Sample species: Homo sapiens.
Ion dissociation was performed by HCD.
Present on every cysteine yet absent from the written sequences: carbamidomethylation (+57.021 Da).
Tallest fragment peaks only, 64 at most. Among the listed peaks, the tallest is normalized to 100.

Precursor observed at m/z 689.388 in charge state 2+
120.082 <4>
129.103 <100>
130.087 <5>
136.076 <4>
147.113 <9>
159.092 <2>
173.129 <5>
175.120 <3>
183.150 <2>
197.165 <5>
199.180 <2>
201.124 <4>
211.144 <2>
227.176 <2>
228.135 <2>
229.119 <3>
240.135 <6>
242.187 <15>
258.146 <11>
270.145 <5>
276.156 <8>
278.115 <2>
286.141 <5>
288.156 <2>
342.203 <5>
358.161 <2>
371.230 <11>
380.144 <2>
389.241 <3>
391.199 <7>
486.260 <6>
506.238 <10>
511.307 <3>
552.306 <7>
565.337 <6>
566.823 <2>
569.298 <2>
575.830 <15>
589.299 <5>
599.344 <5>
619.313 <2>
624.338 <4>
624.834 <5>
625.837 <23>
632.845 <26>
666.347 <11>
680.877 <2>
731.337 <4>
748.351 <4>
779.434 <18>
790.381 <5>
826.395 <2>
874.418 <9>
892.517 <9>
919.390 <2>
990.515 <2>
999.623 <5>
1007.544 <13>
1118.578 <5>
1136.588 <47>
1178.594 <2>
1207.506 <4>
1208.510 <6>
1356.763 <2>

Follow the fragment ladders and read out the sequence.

A precursor at m/z 689.388 with charge 2+ means a neutral mass of 1376.761 Da.

Reading the y ions from the C-terminus, with water plus a proton (19.018) as the start:
y1 147.113: +128.095 = K
y2 276.156: +129.043 = E
y3 389.241: +113.085 = L/I
y4 552.306: +163.065 = Y
y5 666.347: +114.041 = N
y6 779.434: +113.087 = L/I
y7 892.517: +113.083 = L/I
y8 1007.544: +115.027 = D
y9 1136.588: +129.044 = E
Between the last y ion and the whole peptide (MH+): 241.18 = possibly K + L/I (order not shown)

b ions read from the N-terminal end; the starting point is a proton (1.007):
b2 242.187: +241.180 = possibly K + L/I (order not shown)
b3 371.230: +129.043 = E
b4 486.260: +115.030 = D
b5 599.344: +113.084 = L/I

The steps fix {241.180}EDLLNYLEK, where a mass stands for residues that they leave open. Any L could be I.

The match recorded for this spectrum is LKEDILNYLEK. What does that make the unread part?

241.180 = LK (calculated 241.179)
The whole peptide comes to 1376.755 Da, against 1376.761 measured.

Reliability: 0.99
Ion assignments:
mz,ion
147.113,y1 +K
276.156,y2 +E
389.241,y3 +L
552.306,y4 +Y
666.347,y5 +N
779.434,y6 +L
892.517,y7 +I
1007.544,y8 +D
1136.588,y9 +E
632.845,y10^2 +K
242.187,b2 +LK
371.230,b3 +E
486.260,b4 +D
599.344,b5 +I
129.103,y1-18
130.087,y1-17
258.146,y2-18
990.515,y8-17
1118.578,y9-18
624.338,y10-17^2
680.877,p-17^2
199.180,int IL-28
201.124,int DI-28
227.176,int IL
228.135,int LN
229.119,int DI
278.115,int NY
342.203,int DIL
358.161,int EDI
391.199,int LNY
136.076,Y immonium
624.834,y10-17^2 13C